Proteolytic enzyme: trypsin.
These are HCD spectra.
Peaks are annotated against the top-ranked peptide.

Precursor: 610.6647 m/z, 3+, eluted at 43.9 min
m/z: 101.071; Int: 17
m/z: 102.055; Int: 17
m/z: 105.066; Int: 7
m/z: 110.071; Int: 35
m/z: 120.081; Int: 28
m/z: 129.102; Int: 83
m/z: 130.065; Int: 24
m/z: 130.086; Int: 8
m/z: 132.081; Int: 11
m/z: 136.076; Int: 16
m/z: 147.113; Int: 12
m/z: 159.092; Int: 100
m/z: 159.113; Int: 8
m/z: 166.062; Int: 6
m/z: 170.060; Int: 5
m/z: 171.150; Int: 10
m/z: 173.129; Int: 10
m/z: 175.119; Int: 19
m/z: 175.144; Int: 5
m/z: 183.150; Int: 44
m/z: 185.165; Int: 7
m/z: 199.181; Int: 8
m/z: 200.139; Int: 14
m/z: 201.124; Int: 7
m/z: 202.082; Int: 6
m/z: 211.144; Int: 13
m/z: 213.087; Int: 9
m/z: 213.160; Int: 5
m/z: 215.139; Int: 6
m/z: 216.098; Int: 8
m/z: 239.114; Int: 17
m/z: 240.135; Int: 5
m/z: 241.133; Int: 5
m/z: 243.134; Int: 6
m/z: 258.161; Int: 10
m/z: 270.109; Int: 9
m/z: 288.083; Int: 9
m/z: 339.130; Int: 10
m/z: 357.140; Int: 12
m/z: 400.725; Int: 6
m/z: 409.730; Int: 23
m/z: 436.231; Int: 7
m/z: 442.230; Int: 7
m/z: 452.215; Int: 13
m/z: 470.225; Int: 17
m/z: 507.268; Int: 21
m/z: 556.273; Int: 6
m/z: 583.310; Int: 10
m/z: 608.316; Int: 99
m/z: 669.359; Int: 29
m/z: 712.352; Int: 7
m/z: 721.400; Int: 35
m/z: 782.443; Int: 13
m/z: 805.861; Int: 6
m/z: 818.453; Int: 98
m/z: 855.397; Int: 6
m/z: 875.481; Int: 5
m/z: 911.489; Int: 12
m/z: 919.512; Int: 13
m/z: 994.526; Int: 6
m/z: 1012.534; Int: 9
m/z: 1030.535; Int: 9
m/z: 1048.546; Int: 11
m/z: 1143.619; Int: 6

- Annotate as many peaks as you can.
  imm(E)	102.055
imm(F)	120.081
int. SI-CO	173.129
y(1)	175.119
int. PI-CO	183.150
b(2)	200.139
int. SI	201.124
int. PI	211.144
int. PD	213.087
int. IT	215.139
int. IE	243.134
int. PDG	270.109
int. PDGS	357.140
y(7)-H2O^2	400.725
y(7)^2	409.730
y(3)	436.231
b(5)-NH3	452.215
int. PDGSI	470.225
y(4)	507.268
b(6)	556.273
int. PDGSII	583.310
y(5)	608.316
b(7)	669.359
y(6)	721.400
b(8)	782.443
y(7)	818.453
b(9)	911.489
b(10)-H2O	994.526
b(10)	1012.534
y(9)-H2O	1030.535
y(9)	1048.546
y(10)-H2O	1143.619

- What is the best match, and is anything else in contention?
  AKPDGSIIETPITANFR
Match confidence: 99%

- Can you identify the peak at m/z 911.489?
  The peak at m/z 911.489 is the ion b(9), which here means the first 9 residues (AKPDGSIIE), charge 1+.

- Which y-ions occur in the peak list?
  y1, y3, y4, y5, y6, y7 and y9.

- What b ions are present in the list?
  b2, b6, b7, b8, b9 and b10.